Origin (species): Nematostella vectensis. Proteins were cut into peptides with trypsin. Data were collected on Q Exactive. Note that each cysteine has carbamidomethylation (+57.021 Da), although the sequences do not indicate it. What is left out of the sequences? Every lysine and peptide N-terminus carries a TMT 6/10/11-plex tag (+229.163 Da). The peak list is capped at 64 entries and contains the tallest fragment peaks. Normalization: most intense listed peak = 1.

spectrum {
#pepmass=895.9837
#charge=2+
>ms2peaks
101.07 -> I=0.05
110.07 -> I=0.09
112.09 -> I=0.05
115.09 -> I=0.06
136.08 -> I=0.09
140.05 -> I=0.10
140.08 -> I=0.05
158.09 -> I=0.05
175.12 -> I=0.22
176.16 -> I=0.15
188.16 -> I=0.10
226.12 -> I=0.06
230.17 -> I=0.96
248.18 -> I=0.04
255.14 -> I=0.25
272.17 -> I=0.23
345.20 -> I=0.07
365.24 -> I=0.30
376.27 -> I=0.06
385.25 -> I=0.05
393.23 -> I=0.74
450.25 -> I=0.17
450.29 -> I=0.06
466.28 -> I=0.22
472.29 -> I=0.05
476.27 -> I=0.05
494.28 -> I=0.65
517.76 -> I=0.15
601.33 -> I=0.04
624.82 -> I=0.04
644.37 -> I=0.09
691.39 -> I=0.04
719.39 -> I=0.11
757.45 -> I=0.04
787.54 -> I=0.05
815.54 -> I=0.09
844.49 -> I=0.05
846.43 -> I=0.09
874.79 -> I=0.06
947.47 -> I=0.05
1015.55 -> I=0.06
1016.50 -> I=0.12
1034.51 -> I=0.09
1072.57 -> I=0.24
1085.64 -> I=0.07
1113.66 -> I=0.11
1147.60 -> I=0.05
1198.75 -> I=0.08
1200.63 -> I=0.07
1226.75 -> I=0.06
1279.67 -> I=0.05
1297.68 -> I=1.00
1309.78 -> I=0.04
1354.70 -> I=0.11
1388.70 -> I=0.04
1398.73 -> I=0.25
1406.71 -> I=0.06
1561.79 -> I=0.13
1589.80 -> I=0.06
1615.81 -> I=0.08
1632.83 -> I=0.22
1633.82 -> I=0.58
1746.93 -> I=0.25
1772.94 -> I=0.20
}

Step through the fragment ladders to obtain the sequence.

The neutral mass calculated from the precursor m/z 895.9837 and charge 2+ is 1789.953 Da.

y ions, from the C-terminus, starting at water plus a proton (19.018):
y1 175.12: +156.10 = R
y2 272.17: +97.05 = P
y3 385.25: +113.08 = L/I
y4 472.29: +87.04 = S
y6 644.37: +172.08 = a gap that could be A + T
y7 757.45: +113.08 = L/I
y8 844.49: +87.04 = S
y10 1015.55: +171.06 = a gap that could be G + N
y11 1072.57: +57.02 = G
y12 1200.63: +128.06 = Q
y13 1297.68: +97.05 = P
y14 1398.73: +101.05 = T
From: last y ion; to: whole peptide (MH+); difference: 392.23 = Y with the terminal +229.16

b ladder, starting at 1.007 for a proton, read from the N-terminus:
b1 393.23: +392.22 = Y with the terminal +229.16
b2 494.28: +101.05 = T
b4 719.39: +225.11 = a gap that could be P + Q
b? 947.47: +228.08 = a gap that could be M + P, or N + N
b? 1034.51: +87.04 = S
b? 1406.71: +372.20 = residues not identified by this step
The last b ion falls 366.24 short of MH+ minus water, which corresponds to residues not identified by this step

Partial sequence: YTPQG{171.06}SL{172.08}SLPR. L stands for leucine or isoleucine, which have the same mass.

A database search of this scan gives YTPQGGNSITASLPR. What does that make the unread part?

171.06 = GN (calculated 171.064)
172.08 = TA (calculated 172.085)
Whole peptide: calculated 1789.953 Da, measured 1789.953.

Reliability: confident, 99%
Fragment assignments: 101.07 imm(Q); 112.09 imm(R-NH3); 136.08 imm(Y); 158.09 y1-NH3+; 175.12 y1+; 226.12 PQ internal; 230.17 tag ion; 255.14 y2-NH3+; 272.17 y2+; 365.24 a1+; 385.25 y3+; 393.23 b1+; 466.28 a2+; 472.29 y4+; 476.27 b2-H2O+; 494.28 b2+; 644.37 y6+; 691.39 a4+; 719.39 b4+; 757.45 y7+; 844.49 y8+; 947.47 b7+; 1015.55 y10+; 1016.50 b8-H2O+; 1034.51 b8+; 1072.57 y11+; 1200.63 y12+; 1279.67 y13-H2O+; 1297.68 y13+; 1388.70 b12-H2O+; 1398.73 y14+; 1406.71 b12+